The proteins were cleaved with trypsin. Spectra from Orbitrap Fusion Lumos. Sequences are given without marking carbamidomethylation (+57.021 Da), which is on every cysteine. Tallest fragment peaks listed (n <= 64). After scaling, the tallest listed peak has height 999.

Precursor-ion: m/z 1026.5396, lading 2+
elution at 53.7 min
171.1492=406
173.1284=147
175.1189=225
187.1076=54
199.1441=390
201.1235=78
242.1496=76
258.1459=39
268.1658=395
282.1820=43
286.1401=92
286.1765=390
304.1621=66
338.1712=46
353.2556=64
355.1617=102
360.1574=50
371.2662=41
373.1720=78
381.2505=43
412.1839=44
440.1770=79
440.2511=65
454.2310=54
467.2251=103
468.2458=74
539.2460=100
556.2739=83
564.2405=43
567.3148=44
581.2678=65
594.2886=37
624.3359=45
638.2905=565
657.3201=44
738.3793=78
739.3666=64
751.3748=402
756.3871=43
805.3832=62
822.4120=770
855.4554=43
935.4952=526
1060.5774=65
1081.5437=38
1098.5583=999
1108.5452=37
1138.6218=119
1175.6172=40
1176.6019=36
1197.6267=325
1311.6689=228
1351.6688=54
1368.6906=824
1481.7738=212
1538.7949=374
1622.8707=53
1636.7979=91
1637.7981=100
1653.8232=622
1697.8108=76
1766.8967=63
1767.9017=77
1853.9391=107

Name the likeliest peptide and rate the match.
- VVSLN(deam)GLGNVYLALGNYER (confidence 0.99)

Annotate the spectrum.
* 171.1492 = a2
* 173.1284 = internal SL-28
* 175.1189 = y1
* 187.1076 = internal VS
* 199.1441 = b2
* 201.1235 = internal SL
* 242.1496 = internal ALG
* 268.1658 = b3-18
* 286.1401 = internal LN(deam)G
* 286.1765 = b3
* 304.1621 = y2
* 373.1720 = internal SLN(deam)G
* 381.2505 = b4-18
* 467.2251 = y3
* 564.2405 = y4-17
* 581.2678 = y4
* 638.2905 = y5
* 751.3748 = y6
* 805.3832 = y7-17
* 822.4120 = y7
* 855.4554 = b9
* 935.4952 = y8
* 1098.5583 = y9
* 1197.6267 = y10
* 1311.6689 = y11
* 1351.6688 = y12-17
* 1368.6906 = y12
* 1481.7738 = y13
* 1538.7949 = y14
* 1636.7979 = y15-17
* 1637.7981 = y15-17+i
* 1653.8232 = y15
* 1766.8967 = y16
* 1767.9017 = y16+i
* 1853.9391 = y17